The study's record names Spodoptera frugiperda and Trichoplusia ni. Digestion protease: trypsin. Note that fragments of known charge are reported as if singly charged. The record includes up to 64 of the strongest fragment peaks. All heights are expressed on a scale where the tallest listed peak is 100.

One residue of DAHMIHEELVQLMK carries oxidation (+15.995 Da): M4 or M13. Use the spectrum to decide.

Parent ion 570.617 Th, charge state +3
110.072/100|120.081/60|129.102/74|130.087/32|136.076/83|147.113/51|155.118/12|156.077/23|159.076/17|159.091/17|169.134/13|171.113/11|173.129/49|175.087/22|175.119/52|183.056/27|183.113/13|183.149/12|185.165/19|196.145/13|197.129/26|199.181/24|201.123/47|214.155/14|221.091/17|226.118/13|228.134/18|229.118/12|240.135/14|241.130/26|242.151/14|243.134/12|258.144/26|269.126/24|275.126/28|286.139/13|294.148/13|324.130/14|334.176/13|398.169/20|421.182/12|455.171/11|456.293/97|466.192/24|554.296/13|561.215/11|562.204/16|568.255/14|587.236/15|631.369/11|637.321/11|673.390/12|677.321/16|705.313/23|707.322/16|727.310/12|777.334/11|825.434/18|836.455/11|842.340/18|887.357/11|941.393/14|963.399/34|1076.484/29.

Checked against b6 at 705.313, b8 at 963.399 and b9 at 1076.484: M13 fits, no fit for M4. Modification site M13, peptide DAHMIHEELVQLM[+15.9949]K.

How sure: 0.99
What each peak is:
| m/z | ion |
|---|---|
| 147.11 | y1 |
| 294.15 | y2 |
| 324.13 | b3 |
| 455.17 | b4 |
| 568.26 | b5 |
| 705.31 | b6 |
| 963.40 | b8 |
| 1076.48 | b9 |
| 129.10 | y1-H2O |
| 130.09 | y1-NH3 |
| 159.08 | a2 |
| 677.32 | a6 |
| 110.07 | imm H |